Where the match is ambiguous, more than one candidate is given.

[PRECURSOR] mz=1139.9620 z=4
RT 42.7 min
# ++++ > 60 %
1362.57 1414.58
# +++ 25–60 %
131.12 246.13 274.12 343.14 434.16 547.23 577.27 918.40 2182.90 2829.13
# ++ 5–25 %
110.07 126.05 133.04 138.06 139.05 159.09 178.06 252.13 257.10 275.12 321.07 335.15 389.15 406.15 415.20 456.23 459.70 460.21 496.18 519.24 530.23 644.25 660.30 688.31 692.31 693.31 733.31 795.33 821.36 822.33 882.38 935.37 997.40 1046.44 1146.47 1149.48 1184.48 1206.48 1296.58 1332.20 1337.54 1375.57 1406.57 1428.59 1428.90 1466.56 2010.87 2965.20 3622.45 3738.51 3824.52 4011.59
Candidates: {"LC(+57.02)C(+57.02)LWSDWINEDHPSSGSDDGDRETFDGVC(+57.02)GAPEDIEC(+57.02)R": "90%"}
Elemental formula: C187H274N54O72S4
Monoisotopic mass: 4555.8322 Da
Precursor error: -2.9 ppm
Matched intensity: 64%
Bonds covered: 18 of 38
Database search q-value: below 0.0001
Protein match: Mucin-2 (MUC2, Q02817)
Position in protein: 1301-1339
Protein's organism: Homo sapiens
Order not shown by the fragments: L1-C2, S6-D7, W8-D12, P14-D19, G21-D22, R23-D27, G28-V29, G31-A32, I36-E37, C38-R39
Identified fragments:
ion	m/z
y2	335.15
y4	577.27
y5	692.31
y6	821.36
y7	918.40
y7^2+	459.70
y9	1046.44
y10	1206.48
y12	1362.57
y17	2010.87
y19	2182.90
y20^2+	1149.48
y26^2+	1414.58
y27	2965.20
y32	3622.45
y34	3824.52
y35^3+	1337.54
y37^3+	1428.59
b2	274.12
b3	434.16
b4	547.23
b5	733.31
b7	935.37
a2	246.13
a3	406.15
a4	519.24
int. WSD	389.15
int. NEDH	496.18
Imm-H	110.07
Imm-C(cam)	133.04
Imm-W	159.09

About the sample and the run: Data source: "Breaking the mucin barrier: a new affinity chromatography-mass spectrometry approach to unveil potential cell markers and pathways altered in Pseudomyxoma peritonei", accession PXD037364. Species in the dataset: Homo sapiens and Trypanosoma cruzi cruzi. The proteins were cleaved with trypsin. Spectrometer: TripleTOF 6600.